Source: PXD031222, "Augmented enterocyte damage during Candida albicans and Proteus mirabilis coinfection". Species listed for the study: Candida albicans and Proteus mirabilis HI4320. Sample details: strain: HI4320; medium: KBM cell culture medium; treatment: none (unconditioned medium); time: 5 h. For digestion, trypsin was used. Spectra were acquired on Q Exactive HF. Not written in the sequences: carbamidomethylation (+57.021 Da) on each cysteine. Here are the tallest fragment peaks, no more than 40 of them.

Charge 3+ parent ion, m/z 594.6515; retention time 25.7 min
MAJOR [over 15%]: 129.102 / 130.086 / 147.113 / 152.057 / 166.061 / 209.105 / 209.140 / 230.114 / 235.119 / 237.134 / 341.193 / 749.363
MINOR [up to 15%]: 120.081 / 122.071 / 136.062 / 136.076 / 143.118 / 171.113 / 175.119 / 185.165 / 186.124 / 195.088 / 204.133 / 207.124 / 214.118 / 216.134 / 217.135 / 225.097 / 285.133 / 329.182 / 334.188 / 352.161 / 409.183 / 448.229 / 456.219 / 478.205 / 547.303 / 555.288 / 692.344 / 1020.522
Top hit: SKPHVNVGTIGHVDHGK
Match confidence: very high, 99%
Chemical formula: C77H124N26O23
Calculated monoisotopic mass: 1780.9333 Da
Precursor mass error: -0.3 ppm
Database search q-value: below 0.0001
From protein: Elongation factor Tu (tufB, B4F1I0)
Peak identities:
| m/z | ion |
|---|---|
| 129.102 | y1-H2O |
| 130.086 | y1-NH3 |
| 147.113 | y1 |
| 186.124 | y2-H2O |
| 204.133 | y2 |
| 216.134 | b2 |
| 329.182 | internal-GTIG |
| 334.188 | internal-PHV |
| 341.193 | y3 |
| 352.161 | internal-HVD |
| 409.183 | internal-GHVD |
| 448.229 | internal-PHVN |
| 456.219 | y4 |
| 555.288 | y5 |
| 692.344 | y6 |
| 749.363 | y7 |
| 1020.522 | y10 |